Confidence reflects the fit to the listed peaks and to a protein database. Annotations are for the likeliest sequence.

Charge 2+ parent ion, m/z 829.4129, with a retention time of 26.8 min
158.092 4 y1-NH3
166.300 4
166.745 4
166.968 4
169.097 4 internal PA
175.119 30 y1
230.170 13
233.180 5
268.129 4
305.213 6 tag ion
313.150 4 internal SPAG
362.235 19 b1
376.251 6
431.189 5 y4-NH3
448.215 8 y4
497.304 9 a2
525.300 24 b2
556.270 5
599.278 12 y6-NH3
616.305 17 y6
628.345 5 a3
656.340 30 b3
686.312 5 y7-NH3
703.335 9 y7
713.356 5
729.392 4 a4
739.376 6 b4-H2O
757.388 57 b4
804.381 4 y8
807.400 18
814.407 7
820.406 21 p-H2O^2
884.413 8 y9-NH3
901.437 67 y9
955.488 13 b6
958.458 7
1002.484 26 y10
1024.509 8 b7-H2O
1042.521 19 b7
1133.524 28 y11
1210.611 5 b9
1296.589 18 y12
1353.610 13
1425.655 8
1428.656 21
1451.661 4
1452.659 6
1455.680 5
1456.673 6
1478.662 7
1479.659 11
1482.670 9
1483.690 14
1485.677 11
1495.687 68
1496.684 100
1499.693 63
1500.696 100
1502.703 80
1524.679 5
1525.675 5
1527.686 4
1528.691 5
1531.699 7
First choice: [+304.2071]-GYMTPTSPAGSER (0.99)
Modifications: a TMTpro tag on the N-terminus
Formula: C64[13C]7H113N17[15N]2O24S
Theoretical neutral mass: 1656.8102 Da
Precursor error: +0.6 ppm
Explained intensity: 43%
Backbone bonds with an ion: 9 of 12
Organism: Mus musculus

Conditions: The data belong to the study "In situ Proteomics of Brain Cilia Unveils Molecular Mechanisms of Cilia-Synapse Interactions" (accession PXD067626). The sample was prepared from Mus musculus. The digestion used trypsin. Method used for fragmentation: HCD.